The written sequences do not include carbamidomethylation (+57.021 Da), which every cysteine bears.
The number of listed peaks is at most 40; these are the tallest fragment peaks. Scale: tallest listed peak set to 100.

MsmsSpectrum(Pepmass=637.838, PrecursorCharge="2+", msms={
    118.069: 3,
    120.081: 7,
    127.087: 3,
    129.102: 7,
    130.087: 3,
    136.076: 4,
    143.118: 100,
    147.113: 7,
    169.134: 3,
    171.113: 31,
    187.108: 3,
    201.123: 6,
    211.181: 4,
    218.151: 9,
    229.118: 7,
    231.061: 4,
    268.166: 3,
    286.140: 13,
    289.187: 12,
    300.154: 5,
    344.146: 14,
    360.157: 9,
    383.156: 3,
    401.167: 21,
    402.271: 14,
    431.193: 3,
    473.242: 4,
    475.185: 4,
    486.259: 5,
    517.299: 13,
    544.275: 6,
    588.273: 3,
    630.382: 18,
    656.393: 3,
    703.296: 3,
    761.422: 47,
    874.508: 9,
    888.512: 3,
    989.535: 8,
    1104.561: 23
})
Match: GIDDIMIDLAAK
Confidence: 0.99
Competing matches: none
Mods: none; Chemical formula: C55H95N13O19S; Intensity explained: 89%; Backbone bonds with an ion: 10 of 11; Organism: Brachypodium distachyon; Precursor neutral mass: 1273.661 Da
Peaks accounted for:
147.113  y1
218.151  y2
289.187  y3
402.271  y4
517.299  y5
630.382  y6
761.422  y7
874.508  y8
989.535  y9
1104.561  y10
171.113  b2
286.140  b3
401.167  b4
129.102  y1-H2O
130.087  y1-NH3
201.123  y2-NH3
544.275  y10-NH3++
383.156  b4-H2O
143.118  a2
229.118  internal ID
231.061  internal DD
300.154  internal DLA
344.146  internal IDD
360.157  internal DIM
473.242  internal DIMI
475.185  internal DDIM

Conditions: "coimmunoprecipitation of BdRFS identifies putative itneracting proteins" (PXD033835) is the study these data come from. The sample analysed here came from Brachypodium distachyon. The study looks for proteins that interact with the Brachypodium distachyon Regulator of Stress and Flowering protein (BdRFS) in healthy leaf tissue. An N-terminally His-SUMO-tagged BdRFS, truncated by its first 45 residues to make it soluble, was used as bait for co-immunoprecipitation, and the eluted proteins were identified by LC-MS/MS. Proteolytic enzyme: trypsin. Which instrument? Q Exactive HF. Peaks come from MaxQuant's processed lists, in which most multiply charged fragments are given as 1+.